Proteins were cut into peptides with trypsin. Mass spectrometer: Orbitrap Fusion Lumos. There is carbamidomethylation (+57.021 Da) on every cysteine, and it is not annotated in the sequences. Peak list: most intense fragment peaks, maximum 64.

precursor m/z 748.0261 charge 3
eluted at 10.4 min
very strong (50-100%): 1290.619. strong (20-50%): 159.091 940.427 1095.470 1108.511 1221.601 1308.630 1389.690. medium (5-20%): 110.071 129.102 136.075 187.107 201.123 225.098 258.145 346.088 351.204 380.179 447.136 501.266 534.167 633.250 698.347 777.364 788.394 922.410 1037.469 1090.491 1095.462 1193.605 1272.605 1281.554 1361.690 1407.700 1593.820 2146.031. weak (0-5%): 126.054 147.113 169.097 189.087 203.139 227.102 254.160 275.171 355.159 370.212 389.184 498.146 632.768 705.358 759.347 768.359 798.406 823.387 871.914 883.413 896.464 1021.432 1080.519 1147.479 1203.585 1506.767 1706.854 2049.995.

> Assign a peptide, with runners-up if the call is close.
#1 HSASVGHTYPAISVVSTDDDLA - 0.99

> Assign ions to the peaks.
1290.619 -> b13-H2O, 1308.630 -> b13, 1389.690 -> b14-H2O, 1108.511 -> b11, 1221.601 -> b12, 940.427 -> b9, 922.410 -> b9-H2O, 187.107 -> internal SV, 1193.605 -> a12, 110.071 -> imm H, 225.098 -> b2, 1037.469 -> b10, 1407.700 -> b14, 777.364 -> b8, 380.179 -> b8-H2O^2, 136.075 -> imm Y, 447.136 -> internal TDDD, 201.123 -> internal IS, 346.088 -> internal DDD, 788.394 -> b16-H2O^2, 258.145 -> internal ASV, 203.139 -> y2, 1506.767 -> b15, 389.184 -> b8^2, 189.087 -> internal ST, 1080.519 -> a11, 1203.585 -> b12-H2O, 871.914 -> y17-H2O^2, 759.347 -> b8-H2O, 169.097 -> internal PA

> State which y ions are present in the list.
y2.

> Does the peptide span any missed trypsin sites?
None present.

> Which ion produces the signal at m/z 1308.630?
Ion: b13. m/z: 1308.630. Corresponds to the first 13 residues (HSASVGHTYPAIS), charge 1+.

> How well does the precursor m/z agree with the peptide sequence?
We calculate m/z 748.0256, so the error is +0.7 ppm.